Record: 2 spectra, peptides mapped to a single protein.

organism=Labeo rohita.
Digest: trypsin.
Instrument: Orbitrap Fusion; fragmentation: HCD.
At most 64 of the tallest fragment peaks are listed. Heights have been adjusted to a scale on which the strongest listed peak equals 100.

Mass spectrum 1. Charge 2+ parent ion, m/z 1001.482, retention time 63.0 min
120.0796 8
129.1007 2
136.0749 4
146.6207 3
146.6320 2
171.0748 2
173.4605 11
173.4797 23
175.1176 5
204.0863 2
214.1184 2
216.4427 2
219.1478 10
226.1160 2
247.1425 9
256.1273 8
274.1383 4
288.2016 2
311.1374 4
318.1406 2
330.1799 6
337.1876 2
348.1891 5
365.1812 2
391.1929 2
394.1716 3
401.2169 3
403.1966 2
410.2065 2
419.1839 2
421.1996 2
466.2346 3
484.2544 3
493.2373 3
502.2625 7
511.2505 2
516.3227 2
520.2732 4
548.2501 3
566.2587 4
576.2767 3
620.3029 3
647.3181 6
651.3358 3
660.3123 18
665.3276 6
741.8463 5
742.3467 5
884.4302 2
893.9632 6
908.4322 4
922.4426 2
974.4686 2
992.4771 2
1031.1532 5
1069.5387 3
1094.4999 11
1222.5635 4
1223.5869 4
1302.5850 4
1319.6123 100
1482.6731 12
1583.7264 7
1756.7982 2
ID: FVTATYPQGEEQAEYLR, 0.99
Marked peaks:
120.0796,Imm-F
136.0749,Imm-Y
175.1176,y1
219.1478,a2
226.1160,internal-PQ
247.1425,b2
256.1273,internal-TAT-H2O
274.1383,internal-TAT
288.2016,y2
330.1799,b3-H2O
348.1891,b3
401.2169,b4-H2O
502.2625,b5-H2O
520.2732,b5
651.3358,y5
660.3123,y11^2
665.3276,b6-H2O
741.8463,y12^2
742.3467,y12^2+i
908.4322,y7
992.4771,precursor-H2O^2
1094.4999,b10
1222.5635,y10
1302.5850,y11-NH3
1319.6123,y11
1482.6731,y12
1583.7264,y13

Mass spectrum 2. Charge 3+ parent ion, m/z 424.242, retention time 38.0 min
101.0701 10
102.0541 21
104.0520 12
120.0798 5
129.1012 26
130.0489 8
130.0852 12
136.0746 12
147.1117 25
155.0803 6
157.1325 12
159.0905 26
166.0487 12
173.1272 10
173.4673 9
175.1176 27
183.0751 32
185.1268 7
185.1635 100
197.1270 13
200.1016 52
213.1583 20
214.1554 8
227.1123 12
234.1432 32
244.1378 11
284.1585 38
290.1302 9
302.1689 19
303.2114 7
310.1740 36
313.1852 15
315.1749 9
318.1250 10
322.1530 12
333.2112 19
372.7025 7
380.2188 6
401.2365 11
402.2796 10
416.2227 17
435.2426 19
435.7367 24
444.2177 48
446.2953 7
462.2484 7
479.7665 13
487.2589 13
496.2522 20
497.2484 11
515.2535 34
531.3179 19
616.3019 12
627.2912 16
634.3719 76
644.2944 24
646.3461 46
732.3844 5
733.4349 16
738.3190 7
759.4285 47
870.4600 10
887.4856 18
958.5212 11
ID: AQLAQLDEVKR, 0.99
Marked peaks:
101.0701,Imm-Q
102.0541,Imm-E
175.1176,y1
183.0751,b2-NH3
200.1016,b2
303.2114,y2
313.1852,b3
380.2188,y6^2
402.2796,y3
435.2426,y7-H2O^2
435.7367,y7-NH3^2
479.7665,y8^2
531.3179,y4
646.3461,y5
759.4285,y6
870.4600,y7-NH3
887.4856,y7
958.5212,y8
Another precursor seems to contribute: SRAEAEMWYK, 3+, precursor 424.20. Ions: y1 147.1117, b2 244.1378, y2 310.1740, b3 315.1749, b4 444.2177, y3 496.2522, b5 515.2535, y4 627.2912, b6 644.2944

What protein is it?
Programmed cell death 6-interacting protein (ROHU_020734, A0A498NAQ7).

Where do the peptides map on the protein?
FVTATYPQGEEQAEYLR (556-572), AQLAQLDEVKR (1083-1093).

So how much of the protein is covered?
2% (28 of 1400 residues).